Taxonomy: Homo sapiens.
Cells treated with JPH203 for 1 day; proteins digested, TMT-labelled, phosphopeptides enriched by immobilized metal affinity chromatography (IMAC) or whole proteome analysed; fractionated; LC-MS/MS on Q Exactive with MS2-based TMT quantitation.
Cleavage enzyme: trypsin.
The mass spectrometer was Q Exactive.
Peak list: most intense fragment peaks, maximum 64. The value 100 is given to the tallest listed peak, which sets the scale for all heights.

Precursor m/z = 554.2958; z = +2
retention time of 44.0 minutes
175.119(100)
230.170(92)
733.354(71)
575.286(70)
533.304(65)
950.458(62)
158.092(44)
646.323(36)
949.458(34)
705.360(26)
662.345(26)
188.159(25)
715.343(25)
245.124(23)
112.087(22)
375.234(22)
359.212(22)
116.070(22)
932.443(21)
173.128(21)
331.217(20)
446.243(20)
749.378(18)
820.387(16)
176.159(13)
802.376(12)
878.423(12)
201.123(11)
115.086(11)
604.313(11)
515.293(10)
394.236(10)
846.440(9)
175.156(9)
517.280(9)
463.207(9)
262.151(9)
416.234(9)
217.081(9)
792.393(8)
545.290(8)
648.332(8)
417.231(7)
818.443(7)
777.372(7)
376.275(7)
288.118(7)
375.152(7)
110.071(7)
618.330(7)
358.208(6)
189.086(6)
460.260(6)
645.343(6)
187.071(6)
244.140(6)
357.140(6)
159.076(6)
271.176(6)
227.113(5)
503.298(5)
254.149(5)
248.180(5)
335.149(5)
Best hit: [+229.1629]-ETDASLSR (strong)
PTMs: a TMT 6/10/11-plex tag on the N-terminus; Formula: C42[13C]4H79N12[15N]O18; Calculated mass: 1106.5771 Da; Error: -0.0 ppm; Share of listed intensity explained: 66%; Bond coverage: 7 of 7; Protein: AP-1 complex subunit gamma-like 2 (AP1G2, O75843)
Annotation:
175.119(100) [y1]
230.170(92) [tag ion]
733.354(71) [b5]
575.286(70) [b3]
533.304(65) [y5]
950.458(62) [?]
158.092(44) [y1-NH3]
646.323(36) [b4]
949.458(34) [?]
705.360(26) [a5]
662.345(26) [?]
188.159(25) [?]
715.343(25) [b5-H2O]
245.124(23) [y2-NH3]
112.087(22) [R-NH3 immonium]
375.234(22) [y3]
359.212(22) [b1]
116.070(22) [?]
932.443(21) [?]
173.128(21) [int. SL-CO]
331.217(20) [a1]
446.243(20) [?]
749.378(18) [y7]
820.387(16) [?]
176.159(13) [?]
802.376(12) [?]
878.423(12) [?]
201.123(11) [int. SL]
115.086(11) [?]
604.313(11) [?]
515.293(10) [y5-H2O]
394.236(10) [?]
846.440(9) [b6]
175.156(9) [?]
517.280(9) [?]
463.207(9) [?]
262.151(9) [y2]
416.234(9) [?]
217.081(9) [int. TD]
792.393(8) [?]
545.290(8) [precursor-H2O++]
648.332(8) [y6]
417.231(7) [?]
818.443(7) [a6]
777.372(7) [?]
376.275(7) [?]
288.118(7) [int. TDA]
375.152(7) [int. TDAS]
110.071(7) [?]
618.330(7) [a4]
358.208(6) [y3-NH3]
189.086(6) [int. TD-CO]
460.260(6) [b2]
645.343(6) [?]
187.071(6) [int. DA]
244.140(6) [y2-H2O]
357.140(6) [?]
159.076(6) [int. AS]
271.176(6) [?]
227.113(5) [?]
503.298(5) [?]
254.149(5) [?]
248.180(5) [?]
335.149(5) [?]